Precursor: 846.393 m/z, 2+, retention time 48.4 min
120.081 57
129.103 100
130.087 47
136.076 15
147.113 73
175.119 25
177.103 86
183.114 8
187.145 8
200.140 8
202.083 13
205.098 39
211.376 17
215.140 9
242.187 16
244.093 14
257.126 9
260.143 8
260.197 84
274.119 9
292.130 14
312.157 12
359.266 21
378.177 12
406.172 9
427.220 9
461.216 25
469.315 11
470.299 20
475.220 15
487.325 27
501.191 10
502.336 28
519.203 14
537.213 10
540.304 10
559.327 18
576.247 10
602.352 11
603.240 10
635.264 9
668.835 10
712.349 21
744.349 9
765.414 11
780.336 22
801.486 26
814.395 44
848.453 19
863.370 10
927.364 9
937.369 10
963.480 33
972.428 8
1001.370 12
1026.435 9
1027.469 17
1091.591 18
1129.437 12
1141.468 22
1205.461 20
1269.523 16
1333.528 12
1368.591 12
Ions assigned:
129.10	y1-H2O
177.10	a2
260.20	y2
147.11	y1
120.08	imm(F)
130.09	y1-NH3
814.40	precursor-CH4SO++
205.10	b2
963.48	y8-CH4SO
487.33	y4
1141.47	b11-CH4SO
780.34	b8
712.35	y13-CH4SO++
359.27	y3
1205.46	b11
470.30	y4-NH3
848.45	y7-CH4SO
1027.47	y8
242.19	y2-H2O
1269.52	b12-CH4SO
136.08	imm(Y)
292.13	b3
244.09	int. DQ
519.20	b6-H2O
202.08	int. SGG
1368.59	b13-CH4SO
1333.53	b12
378.18	a5
469.32	y4-H2O
765.41	y6
602.35	y5
603.24	b11++
537.21	b6
863.37	b9-CH4SO
927.36	b9
1026.44	b10-CH4SO
406.17	b5
274.12	b3-H2O
744.35	y13++
260.14	int. MK
Putative peptide: GFSGGMKDM[Oxidation]YDQVLK
Probability correct: 99%
Formula: C73H114N18O24S2
Calculated monoisotopic mass: 1690.7695 Da
Explained intensity: 76%
Cleavages seen: 12 of 14
Order taken from the database: G1-F2

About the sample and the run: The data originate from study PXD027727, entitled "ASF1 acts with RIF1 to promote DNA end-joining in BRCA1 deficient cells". The sample was taken from Homo sapiens. Sample conditions: strain: HEK293T; material: cells; genotype: SFB tag knock-in at endogenous RIF1 N-terminus; treatment: bait: SFB-RIF1; extract: soluble fraction, tandem affinity purification. Enzyme: trypsin. Spectra were recorded on Q Exactive HF using HCD fragmentation.